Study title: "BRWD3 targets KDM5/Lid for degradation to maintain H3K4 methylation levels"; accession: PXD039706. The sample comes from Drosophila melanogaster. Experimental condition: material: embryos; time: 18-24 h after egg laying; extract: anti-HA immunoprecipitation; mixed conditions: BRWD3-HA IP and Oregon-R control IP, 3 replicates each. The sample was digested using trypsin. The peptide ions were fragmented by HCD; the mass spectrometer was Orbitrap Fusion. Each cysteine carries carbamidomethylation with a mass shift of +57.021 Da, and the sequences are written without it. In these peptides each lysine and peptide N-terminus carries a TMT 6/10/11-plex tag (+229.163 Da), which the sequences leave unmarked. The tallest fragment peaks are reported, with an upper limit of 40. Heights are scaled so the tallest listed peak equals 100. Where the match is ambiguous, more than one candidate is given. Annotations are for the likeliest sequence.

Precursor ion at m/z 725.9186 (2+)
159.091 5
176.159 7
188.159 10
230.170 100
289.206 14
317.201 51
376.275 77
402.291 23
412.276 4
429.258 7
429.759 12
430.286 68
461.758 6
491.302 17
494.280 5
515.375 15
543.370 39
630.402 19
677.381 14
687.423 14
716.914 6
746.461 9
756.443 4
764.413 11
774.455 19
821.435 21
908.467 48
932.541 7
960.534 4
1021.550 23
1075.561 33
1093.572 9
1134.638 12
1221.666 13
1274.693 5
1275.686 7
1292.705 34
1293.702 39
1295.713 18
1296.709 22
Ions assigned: 376.275 is y(1), 491.302 is y(2), 677.381 is y(3), 764.413 is y(4), 821.435 is y(5), 908.467 is y(6), 1021.550 is y(7), 1134.638 is y(8), 317.201 is b(1), 430.286 is b(2), 543.370 is b(3), 630.402 is b(4), 687.423 is b(5), 774.455 is b(6), 960.534 is b(7), 1075.561 is b(8), 412.276 is b(2)-H2O, 756.443 is b(6)-H2O, 289.206 is a(1), 402.291 is a(2), 515.375 is a(3), 746.461 is a(6), 932.541 is a(7), 716.914 is p-H2O++, 159.091 is imm(W), 230.170 is intact tag
Leading candidate: SLISGSWDK (99%)
Mods: only the fixed ones | Calculated mass: 1449.8233 Da | Protein: Phospholipase A2 activating protein homolog (Plap, Q9GUB1) | Position in protein: 122-130 | Organism: Drosophila melanogaster